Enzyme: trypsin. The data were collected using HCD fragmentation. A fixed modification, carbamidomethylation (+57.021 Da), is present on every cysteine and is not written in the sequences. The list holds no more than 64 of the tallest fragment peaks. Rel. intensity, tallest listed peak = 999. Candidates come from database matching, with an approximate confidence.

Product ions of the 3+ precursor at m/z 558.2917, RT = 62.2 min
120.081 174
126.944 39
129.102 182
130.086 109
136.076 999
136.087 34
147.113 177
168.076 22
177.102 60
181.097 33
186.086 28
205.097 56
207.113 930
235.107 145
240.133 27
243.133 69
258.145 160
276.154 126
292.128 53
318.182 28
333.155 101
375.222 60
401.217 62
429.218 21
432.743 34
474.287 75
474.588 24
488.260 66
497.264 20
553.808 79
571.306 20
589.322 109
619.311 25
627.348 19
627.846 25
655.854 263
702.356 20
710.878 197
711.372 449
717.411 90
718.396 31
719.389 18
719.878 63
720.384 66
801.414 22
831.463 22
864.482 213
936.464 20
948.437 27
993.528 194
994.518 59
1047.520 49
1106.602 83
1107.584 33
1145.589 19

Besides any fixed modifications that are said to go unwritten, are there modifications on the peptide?
No.

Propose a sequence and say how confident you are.
AYQGFLEFKDVVEK (99%)

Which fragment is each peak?
120.081 F immonium; 129.102 y1-H2O+; 130.086 y1-NH3+; 136.076 Y immonium; 147.113 y1+; 177.102 int. GF-CO; 186.086 int. QG; 205.097 int. GF; 207.113 a2+; 235.107 b2+; 243.133 int. LE; 258.145 y2-H2O+; 276.154 y2+; 292.128 int. YQ; 318.182 int. GFL; 333.155 int. QGF; 375.222 y3+; 432.743 y7++; 474.287 y4+; 488.260 y8-H2O++; 497.264 y8++; 553.808 y9++; 571.306 y5-H2O+; 589.322 y5+; 627.348 y10++; 627.846 y10++ isotope; 655.854 y11++; 710.878 y12-H2O++; 711.372 y12-NH3++; 717.411 y6+; 719.878 y12++; 720.384 y12++ isotope; 801.414 y13++; 864.482 y7+; 993.528 y8+; 1106.602 y9+

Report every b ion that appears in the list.
b2.